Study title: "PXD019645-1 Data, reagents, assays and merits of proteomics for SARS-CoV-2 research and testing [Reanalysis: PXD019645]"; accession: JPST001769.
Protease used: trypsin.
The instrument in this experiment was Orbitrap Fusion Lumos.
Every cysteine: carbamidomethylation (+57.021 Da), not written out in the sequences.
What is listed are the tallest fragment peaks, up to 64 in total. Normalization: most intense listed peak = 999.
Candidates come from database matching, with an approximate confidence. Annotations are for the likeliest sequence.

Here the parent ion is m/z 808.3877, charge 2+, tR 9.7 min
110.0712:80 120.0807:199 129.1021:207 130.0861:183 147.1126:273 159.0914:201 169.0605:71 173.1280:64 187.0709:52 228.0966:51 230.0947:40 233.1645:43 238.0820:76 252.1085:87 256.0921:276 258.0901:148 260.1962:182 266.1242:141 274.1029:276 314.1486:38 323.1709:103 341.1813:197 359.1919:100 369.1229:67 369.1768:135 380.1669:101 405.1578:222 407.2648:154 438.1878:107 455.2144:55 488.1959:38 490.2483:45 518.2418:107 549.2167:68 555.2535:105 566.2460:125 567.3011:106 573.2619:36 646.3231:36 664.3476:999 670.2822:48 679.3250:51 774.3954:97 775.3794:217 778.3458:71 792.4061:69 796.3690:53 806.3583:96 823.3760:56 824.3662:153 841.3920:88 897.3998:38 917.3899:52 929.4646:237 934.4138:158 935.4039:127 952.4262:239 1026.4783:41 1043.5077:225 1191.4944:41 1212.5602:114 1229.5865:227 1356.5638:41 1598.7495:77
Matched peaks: y1 (147.1126) | y2 (260.1962) | y3 (407.2648) | y5 (664.3476) | y6 (792.4061) | y7 (929.4646) | y8 (1043.5077) | y9 (1229.5865) | b2 (187.0709) | b3 (274.1029) | b5 (573.2619) | b7 (824.3662) | b8 (952.4262) | y1-H2O (129.1021) | y1-NH3 (130.0861) | y6-NH3 (775.3794) | y8-NH3 (1026.4783) | y9-NH3 (1212.5602) | b2-H2O (169.0605) | b3-H2O (256.0921) | b4-H2O (369.1768) | b5-H2O (555.2535) | b6-NH3 (670.2822) | b7-H2O (806.3583) | b8-H2O (934.4138) | b8-NH3 (935.4039) | b10-H2O (1191.4944) | a7 (796.3690) | int(PC-CO) (230.0947) | int(NH) (252.1085) | int(PC) (258.0901) | int(HQ) (266.1242) | int(NHQ) (380.1669) | int(PCF) (405.1578) | int(WNH) (438.1878) | int(PCFL) (518.2418) | int(WNHQ) (566.2460) | H immonium (110.0712) | F immonium (120.0807) | W immonium (159.0914)
Suggested sequence: EGSIWNHQPCFLK
Assignment confidence: confident, 99%
Competing matches: none in contention
PTMs: only the fixed ones
Share of listed intensity explained: 80%
Bond coverage: 10 of 12
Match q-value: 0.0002
Precursor neutral mass: 1614.761 Da